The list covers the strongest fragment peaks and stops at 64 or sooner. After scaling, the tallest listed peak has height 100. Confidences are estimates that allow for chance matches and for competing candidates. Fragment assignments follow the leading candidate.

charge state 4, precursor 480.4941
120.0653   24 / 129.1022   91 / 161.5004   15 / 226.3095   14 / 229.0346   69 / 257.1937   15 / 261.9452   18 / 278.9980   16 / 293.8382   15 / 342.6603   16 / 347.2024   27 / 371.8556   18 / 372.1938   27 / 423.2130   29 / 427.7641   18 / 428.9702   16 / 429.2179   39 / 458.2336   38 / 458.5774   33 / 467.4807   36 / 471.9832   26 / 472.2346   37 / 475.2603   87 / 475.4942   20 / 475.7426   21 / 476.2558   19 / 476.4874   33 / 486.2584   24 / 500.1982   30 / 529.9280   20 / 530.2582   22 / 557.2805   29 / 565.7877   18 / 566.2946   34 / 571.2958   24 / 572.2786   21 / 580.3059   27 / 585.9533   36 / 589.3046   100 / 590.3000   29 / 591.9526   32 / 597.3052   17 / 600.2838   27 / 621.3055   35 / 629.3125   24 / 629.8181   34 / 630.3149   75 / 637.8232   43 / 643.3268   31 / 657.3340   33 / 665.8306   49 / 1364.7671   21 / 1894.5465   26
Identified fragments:
y1 +T: 120.0653
y3 +RA: 347.2024
y4 +Q: 475.2603
y5 +N: 589.3046
y11²⁺: 637.8232
b10²⁺: 565.7877
b11²⁺ +E: 630.3149
b12²⁺ +A: 665.8306
y4-NH3: 458.2336
y5-H2O: 571.2958
y5-NH3: 572.2786
y11-NH3²⁺: 629.3125
b5-NH3: 500.1982
b10-NH3²⁺: 557.2805
b11-H2O²⁺: 621.3055
y11-NH3²⁺ M+1: 629.8181
Rank 1: KADSN[Deamidated]KTRIDEANQRAT (prob. 0.80)
Precursor neutral mass: 1917.947 Da

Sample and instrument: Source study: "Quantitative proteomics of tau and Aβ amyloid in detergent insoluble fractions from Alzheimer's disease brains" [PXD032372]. Sample organism: Homo sapiens. Sample details: material: frontal cortex; clinical group: Alzheimer's disease. enzyme=Lys-N. The measurements used Orbitrap Eclipse as the mass spectrometer and HCD for fragmentation.